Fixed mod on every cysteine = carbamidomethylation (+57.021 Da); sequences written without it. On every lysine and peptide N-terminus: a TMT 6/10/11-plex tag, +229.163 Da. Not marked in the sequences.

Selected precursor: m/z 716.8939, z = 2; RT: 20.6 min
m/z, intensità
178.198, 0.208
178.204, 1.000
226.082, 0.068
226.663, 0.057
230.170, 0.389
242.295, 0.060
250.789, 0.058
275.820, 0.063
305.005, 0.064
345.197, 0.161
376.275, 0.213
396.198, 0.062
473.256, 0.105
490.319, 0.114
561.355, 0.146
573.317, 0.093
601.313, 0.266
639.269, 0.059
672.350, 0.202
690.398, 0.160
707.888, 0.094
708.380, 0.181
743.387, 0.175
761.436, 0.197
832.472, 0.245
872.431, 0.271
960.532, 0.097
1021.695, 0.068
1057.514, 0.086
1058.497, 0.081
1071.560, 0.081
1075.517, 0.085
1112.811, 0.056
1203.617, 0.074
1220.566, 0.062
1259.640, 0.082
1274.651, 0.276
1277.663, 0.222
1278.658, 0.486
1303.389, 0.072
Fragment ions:
376.275	y_1 +K
490.319	y_2 +N
561.355	y_3 +A
690.398	y_4 +E
761.436	y_5 +A
832.472	y_6 +A
960.532	y_7 +Q
345.197	b_1 +D
473.256	b_2 +Q
601.313	b_3 +Q
672.350	b_4 +A
743.387	b_5 +A
872.431	b_6 +E
1057.514	b_8 +AN
1071.560	y_8-NH3
573.317	a_3
707.888	precursor-H2O++
708.380	precursor-NH3++
230.170	tag ion
Call: DQQAAEANK
Assignment confidence: 0.99
Molecular formula: C54[13C]8H103N15[15N]2O21; Error: +0.6 ppm; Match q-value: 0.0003; Observed mass: 1431.773 Da

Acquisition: This sample is of Mus musculus origin. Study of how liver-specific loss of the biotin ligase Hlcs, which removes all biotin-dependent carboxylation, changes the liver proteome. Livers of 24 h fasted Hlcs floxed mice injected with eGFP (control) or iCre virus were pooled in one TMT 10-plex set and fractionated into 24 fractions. Sample conditions: run type: fraction series; material: liver; genotype: Hlcs floxed; time: 24 h fasted; tmt mix: eGFP-injected control and iCre-injected Hlcs liver knockout; fraction: 9. Protease: trypsin. Mass spectrometer Orbitrap Fusion Lumos, fragmentation HCD.